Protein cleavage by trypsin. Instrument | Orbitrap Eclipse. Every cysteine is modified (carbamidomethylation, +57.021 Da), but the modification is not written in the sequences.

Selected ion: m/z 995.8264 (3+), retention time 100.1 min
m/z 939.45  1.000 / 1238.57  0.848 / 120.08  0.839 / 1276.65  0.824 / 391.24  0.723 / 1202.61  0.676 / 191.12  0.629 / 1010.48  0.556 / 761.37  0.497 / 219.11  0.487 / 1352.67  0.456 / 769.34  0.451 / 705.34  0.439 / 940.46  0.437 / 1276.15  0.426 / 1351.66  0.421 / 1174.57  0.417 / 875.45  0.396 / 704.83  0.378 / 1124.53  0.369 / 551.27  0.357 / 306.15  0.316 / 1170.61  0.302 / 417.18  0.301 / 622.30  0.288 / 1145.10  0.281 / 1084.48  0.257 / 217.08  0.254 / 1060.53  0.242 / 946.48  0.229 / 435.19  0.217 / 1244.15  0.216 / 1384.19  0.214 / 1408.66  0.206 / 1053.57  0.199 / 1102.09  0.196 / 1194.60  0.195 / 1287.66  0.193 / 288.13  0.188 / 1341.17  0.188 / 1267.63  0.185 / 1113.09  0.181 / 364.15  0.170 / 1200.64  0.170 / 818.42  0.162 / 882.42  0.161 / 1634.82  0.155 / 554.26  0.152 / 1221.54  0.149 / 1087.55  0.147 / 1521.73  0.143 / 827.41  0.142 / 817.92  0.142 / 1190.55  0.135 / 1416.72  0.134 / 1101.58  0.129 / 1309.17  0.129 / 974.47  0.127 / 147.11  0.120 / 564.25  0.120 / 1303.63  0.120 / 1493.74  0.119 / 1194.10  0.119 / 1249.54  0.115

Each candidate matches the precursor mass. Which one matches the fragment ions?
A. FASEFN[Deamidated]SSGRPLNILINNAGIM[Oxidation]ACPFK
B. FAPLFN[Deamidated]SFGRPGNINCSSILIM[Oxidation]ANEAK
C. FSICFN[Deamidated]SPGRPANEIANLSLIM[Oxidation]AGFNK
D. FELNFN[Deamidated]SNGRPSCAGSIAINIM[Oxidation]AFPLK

Option A.

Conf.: confident
Annotation: y_1 147.11, y_3 391.24, y_4 551.27, y_5 622.30, y_6 769.34, y_7 882.42, y_8 939.45, y_9 1010.48, y_10 1124.53, y_11 1238.57, y_12 1351.66, y_20(2+) 1101.58, y_21(2+) 1145.10, y_22(2+) 1202.61, y_23(2+) 1276.15, y_25(2+) 1384.19, b_2 219.11, b_3 306.15, b_4 435.19, b_10 1084.48, b_13 1408.66, b_13(2+) 704.83, b_14 1521.73, b_14(2+) 761.37, b_15 1634.82, b_15(2+) 817.92, y_6-CH4SO 705.34, y_8-CH4SO 875.45, y_9-CH4SO 946.48, y_10-CH4SO 1060.53, y_11-CH4SO 1174.57, y_11-NH3 1221.54, y_12-CH4SO 1287.66, y_21-CH4SO(2+) 1113.09, y_22-CH4SO(2+) 1170.61, y_22-NH3(2+) 1194.10, y_23-CH4SO(2+) 1244.15, y_23-NH3(2+) 1267.63, b_3-H2O 288.13, b_4-H2O 417.18, b_5-H2O 564.25, a_2 191.12, a_14 1493.74, int SE 217.08, int SEF 364.15, F immonium 120.08, b_15(2+) M+1 818.42, y_20(2+) M+1 1102.09, y_22-NH3(2+) M+1 1194.60, y_23(2+) M+1 1276.65, y_12 M+1 1352.67